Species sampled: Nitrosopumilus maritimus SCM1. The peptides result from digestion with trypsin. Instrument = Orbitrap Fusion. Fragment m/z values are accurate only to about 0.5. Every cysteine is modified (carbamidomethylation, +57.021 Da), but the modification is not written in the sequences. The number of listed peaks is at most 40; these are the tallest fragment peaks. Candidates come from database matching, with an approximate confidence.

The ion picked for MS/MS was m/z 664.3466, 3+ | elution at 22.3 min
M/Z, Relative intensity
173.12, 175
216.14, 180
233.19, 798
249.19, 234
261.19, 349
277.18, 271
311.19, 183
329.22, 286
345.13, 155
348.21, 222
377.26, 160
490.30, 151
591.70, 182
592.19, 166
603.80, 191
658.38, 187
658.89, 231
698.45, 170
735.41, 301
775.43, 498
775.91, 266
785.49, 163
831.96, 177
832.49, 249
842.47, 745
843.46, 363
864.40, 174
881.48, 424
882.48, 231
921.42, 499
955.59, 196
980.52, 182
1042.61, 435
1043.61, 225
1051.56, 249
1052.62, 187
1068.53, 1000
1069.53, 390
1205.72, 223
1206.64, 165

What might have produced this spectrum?
LSQLSEQYSIGSAHITTR (confidence 0.99)

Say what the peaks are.
842.47 = y8, 775.43 = y14++, 1042.61 = y10, 843.46 = y8 iso1, 329.22 = b3, 1043.61 = y10 iso1, 1205.72 = y11, 348.21 = y10+++, 955.59 = y9, 603.80 = b11++ or y11++, 658.38 = b6, 311.19 = b3-H2O, 831.96 = y15++, 173.12 = a2, 698.45 = y6, 785.49 = y7, 377.26 = y3, 490.30 = y4

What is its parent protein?
Sulfite reductase (Ferredoxin) (Nmar_0679, A9A486), residues 84 to 101.

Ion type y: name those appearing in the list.
y3, y4, y6, y7, y8, y9, y10, y11, y14 and y15.

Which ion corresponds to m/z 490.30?
The peak at m/z 490.30 is y4: the last 4 residues (ITTR), charge 1+.

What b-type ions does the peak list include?
b3 and b6.